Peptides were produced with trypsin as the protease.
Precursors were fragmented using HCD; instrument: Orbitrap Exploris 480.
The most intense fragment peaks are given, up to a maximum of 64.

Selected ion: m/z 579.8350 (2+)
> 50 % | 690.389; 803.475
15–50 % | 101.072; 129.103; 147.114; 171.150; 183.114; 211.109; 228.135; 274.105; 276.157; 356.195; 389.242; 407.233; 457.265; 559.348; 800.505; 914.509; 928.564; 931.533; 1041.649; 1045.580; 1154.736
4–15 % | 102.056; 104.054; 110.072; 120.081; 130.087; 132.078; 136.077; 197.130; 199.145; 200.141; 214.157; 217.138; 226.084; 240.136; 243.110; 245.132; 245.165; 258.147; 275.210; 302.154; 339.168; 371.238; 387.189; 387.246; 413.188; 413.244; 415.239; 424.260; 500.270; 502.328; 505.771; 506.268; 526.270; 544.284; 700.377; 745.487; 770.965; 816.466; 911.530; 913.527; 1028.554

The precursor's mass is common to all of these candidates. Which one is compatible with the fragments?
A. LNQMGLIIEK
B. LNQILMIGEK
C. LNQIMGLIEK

Final answer: C, LNQIMGLIEK.

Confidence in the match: 99%
Annotated peaks:
101.072  imm(Q)
102.056  imm(E)
104.054  imm(M)
129.103  y1-H2O
130.087  y1-NH3
147.114  y1
200.141  a2
211.109  b2-NH3
217.138  IM-CO internal
228.135  b2
243.110  NQ internal
245.132  IM internal
258.147  y2-H2O
276.157  y2
302.154  IMG internal
339.168  b3-NH3
356.195  b3
389.242  y3
413.244  GLIE internal
415.239  IMGL internal
457.265  y8-H2O^2+
502.328  y4
559.348  y5
690.389  y6
803.475  y7
913.527  y8-H2O
914.509  y8-NH3
931.533  y8
1028.554  y9-NH3
1045.580  y9
Probably mixed in: VVSGEILLQGQNLLKK (3+), giving b2 199.145, y2 275.210, y7 800.505, y8 928.564, y9 1041.649, y10 1154.736